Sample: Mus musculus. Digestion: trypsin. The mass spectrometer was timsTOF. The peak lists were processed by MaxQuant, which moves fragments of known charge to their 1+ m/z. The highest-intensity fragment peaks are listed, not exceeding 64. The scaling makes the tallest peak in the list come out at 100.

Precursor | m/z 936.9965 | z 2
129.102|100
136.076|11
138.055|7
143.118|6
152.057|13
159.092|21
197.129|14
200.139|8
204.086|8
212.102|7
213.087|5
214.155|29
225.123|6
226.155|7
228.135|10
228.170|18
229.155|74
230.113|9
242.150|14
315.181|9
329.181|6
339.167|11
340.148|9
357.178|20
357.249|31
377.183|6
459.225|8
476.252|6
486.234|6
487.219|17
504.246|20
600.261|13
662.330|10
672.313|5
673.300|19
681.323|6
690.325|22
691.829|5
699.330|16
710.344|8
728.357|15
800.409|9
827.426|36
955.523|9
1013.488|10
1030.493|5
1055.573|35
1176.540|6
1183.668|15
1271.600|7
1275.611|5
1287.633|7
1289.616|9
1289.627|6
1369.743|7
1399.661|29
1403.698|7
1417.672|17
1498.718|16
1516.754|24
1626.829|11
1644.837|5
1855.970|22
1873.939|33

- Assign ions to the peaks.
  229.155 (y2), 357.249 (y3), 1055.573 (y10), 1183.668 (y11), 1369.743 (y12), 242.150 (b2), 357.178 (b3), 504.246 (b4), 690.325 (b5), 1030.493 (b8), 1289.616 (b11), 1417.672 (b12), 1516.754 (b13), 1644.837 (b14), 225.123 (b2-NH3), 339.167 (b3-H2O), 340.148 (b3-NH3), 486.234 (b4-H2O), 487.219 (b4-NH3), 672.313 (b5-H2O), 673.300 (b5-NH3), 800.409 (b6-H2O), 1271.600 (b11-H2O), 1399.661 (b12-H2O), 1626.829 (b14-H2O), 214.155 (a2), 329.181 (a3), 476.252 (a4), 662.330 (a5), 200.139 (QV-CO internal), 212.102 (TQ-H2O internal), 213.087 (PD internal), 226.155 (KP internal), 228.135 (QV internal), 228.170 (VK internal), 230.113 (TQ internal), 315.181 (WK internal), 600.261 (PDSATQ internal), 159.092 (immonium W)

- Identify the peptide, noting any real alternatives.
    QIDFWKPDSATQVKPL: 99%

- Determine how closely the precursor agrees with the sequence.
  The computed m/z is 936.9964; the error is therefore +0.2 ppm.

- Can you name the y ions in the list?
  y2, y3, y10, y11 and y12.

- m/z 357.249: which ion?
  The peak at m/z 357.249 belongs to y3, i.e. the last 3 residues (KPL), charge 1+.

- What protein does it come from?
  Carboxypeptidase B (Cpb1, B2RS76), residues 47 to 62.